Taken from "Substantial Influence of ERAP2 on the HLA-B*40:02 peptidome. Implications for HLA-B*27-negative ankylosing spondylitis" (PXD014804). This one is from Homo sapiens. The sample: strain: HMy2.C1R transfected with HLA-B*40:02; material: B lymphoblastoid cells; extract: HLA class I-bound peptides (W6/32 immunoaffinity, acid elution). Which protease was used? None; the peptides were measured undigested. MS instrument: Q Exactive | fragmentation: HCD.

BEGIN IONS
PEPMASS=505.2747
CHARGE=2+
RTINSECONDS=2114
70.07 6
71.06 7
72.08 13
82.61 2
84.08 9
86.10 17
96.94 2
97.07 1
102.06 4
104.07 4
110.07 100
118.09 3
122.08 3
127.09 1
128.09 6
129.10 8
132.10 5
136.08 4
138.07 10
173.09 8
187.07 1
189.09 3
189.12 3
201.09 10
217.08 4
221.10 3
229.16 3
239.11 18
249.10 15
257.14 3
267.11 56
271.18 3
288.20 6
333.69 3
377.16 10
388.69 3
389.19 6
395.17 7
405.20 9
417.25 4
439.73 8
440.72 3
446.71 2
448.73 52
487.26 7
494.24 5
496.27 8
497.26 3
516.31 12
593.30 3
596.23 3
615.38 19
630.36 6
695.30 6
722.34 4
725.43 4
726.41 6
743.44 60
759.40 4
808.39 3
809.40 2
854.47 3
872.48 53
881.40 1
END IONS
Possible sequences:
1. HEQVVERL, probability 99%
PTMs: none
Formula: C43H72N14O14
Theoretical neutral mass: 1008.5352 Da
Mass error: -0.4 ppm
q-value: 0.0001
From protein: Kinetochore protein Spc24 (SPC24, Q8NBT2)
Protein's organism: Homo sapiens
Stretches of unproven order: none
Peak labels: imm. H at 110.07, y6 at 743.44, b2 at 267.11, y7 at 872.48, y5 at 615.38, a2 at 239.11, imm. L/I at 86.10, b2-H2O at 249.10, imm. V at 72.08, y4 at 516.31, b3-H2O at 377.16, prec-H2O 2+ at 496.27, b7 2+ at 439.73, b3 at 395.17, y6-NH3 at 726.41, y2 at 288.20, b4 at 494.24, y1 at 132.10, imm. E at 102.06, y3 at 417.25, y6-H2O at 725.43, b6 at 722.34, b5 at 593.30, y7-H2O at 854.47, y2-NH3 at 271.18